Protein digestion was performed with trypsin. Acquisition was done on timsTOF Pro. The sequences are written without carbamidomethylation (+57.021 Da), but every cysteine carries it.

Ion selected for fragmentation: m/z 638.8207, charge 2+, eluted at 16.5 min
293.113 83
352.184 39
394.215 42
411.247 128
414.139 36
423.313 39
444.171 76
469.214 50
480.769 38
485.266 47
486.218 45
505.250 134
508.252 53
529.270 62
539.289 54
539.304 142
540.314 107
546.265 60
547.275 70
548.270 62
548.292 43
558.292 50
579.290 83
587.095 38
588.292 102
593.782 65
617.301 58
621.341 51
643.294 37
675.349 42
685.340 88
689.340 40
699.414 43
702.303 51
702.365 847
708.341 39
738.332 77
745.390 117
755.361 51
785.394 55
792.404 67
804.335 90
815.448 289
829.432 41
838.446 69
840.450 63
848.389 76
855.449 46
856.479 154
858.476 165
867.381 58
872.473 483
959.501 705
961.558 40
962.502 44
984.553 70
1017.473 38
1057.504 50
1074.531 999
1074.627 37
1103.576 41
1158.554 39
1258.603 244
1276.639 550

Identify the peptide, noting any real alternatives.
1. TTDSGLYQVHR	high

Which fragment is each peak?
411.247: y3 +VHR; 539.304: y4 +Q; 702.365: y5 +Y; 815.448: y6 +L; 872.473: y7 +G; 959.501: y8 +S; 1074.531: y9 +D; 588.292: y10++ +T; 738.332: b7; 394.215: y3-NH3; 685.340: y5-NH3; 855.449: y7-NH3; 1057.504: y9-NH3; 1158.554: y10-NH3; 579.290: y10-H2O++; 444.171: b5-H2O; 848.389: b8-H2O

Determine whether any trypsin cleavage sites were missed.
Missed sites: 0.

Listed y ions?
y3, y4, y5, y6, y7, y8, y9 and y10.

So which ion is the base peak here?
It is y9 at m/z 1074.531: the last 9 residues (DSGLYQVHR), charge 1+.

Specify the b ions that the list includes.
b7.